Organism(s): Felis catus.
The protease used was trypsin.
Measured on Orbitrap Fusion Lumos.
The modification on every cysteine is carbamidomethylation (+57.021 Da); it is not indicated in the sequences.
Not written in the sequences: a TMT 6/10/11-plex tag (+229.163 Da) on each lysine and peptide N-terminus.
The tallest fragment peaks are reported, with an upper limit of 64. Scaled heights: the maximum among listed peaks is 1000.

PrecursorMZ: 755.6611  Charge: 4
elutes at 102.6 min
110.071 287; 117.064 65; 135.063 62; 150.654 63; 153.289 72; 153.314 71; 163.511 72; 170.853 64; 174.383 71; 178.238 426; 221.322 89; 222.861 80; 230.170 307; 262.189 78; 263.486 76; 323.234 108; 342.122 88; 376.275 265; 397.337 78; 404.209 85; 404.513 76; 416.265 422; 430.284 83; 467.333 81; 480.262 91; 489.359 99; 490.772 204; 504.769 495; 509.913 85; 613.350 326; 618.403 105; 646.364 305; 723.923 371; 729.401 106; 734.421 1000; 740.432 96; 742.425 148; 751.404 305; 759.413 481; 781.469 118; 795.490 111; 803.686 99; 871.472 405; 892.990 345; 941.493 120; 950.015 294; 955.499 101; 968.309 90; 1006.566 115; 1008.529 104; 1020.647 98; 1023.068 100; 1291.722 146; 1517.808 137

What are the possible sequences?
VTPSQEHLNGPLPEPFTN(deam)GEIRK
Posterior probability: 0.95

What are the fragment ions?
imm(H) at 110.071 | whole tag at 230.170 | y(3)^2+ at 323.234 | y(1) at 376.275 | y(5)^2+ at 416.265 | b(2) at 430.284 | b(7)^2+ at 504.769 | y(9)^2+ at 646.364 | b(5) at 742.425 | p-NH3^4+ at 751.404 | y(11)^2+ at 759.413 | b(6) at 871.472 | y(14)^2+ at 892.990 | y(15)-NH3^2+ at 941.493 | y(15)^2+ at 950.015 | b(7) at 1008.529 | y(9) at 1291.722 | y(11) at 1517.808

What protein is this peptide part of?
Na(+)/H(+) exchange regulatory cofactor NHE-RF (SLC9A3R1, A0ABI8AF27), residues 251 to 273.